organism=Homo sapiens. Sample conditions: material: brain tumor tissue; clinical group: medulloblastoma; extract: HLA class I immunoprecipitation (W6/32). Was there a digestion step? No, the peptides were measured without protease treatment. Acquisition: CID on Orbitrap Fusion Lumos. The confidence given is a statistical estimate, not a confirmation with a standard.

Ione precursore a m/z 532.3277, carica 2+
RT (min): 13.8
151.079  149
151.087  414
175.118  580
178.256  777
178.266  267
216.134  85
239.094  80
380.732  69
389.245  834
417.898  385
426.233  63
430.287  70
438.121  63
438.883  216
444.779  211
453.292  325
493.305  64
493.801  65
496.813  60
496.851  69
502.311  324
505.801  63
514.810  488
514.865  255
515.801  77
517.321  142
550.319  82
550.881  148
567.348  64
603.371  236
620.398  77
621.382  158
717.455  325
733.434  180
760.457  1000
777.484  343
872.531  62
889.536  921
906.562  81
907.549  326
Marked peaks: 175.118 is y1 | 430.287 is y3 | 567.348 is y4 | 777.484 is y6 | 389.245 is y6(2+) | 453.292 is y7(2+) | 496.813 is y8(2+) | 733.434 is b7 | 889.536 is b8 | 550.319 is y4-NH3 | 760.457 is y6-NH3 | 380.732 is y6-NH3(2+) | 444.779 is y7-NH3(2+) | 216.134 is SK internal | 603.371 is PLHVR internal
Possible identities:
  ASKPLHVRR	0.99
Mods: none
Monoisotopic mass: 1062.6410 Da
Mass error: -0.2 ppm
Intensity explained: 50%
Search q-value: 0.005
Protein: NGFI-A-binding protein 1 (NAB1, Q13506)
Neutral mass: 1062.641 Da
Order not fixed by the main ion series: P4-L5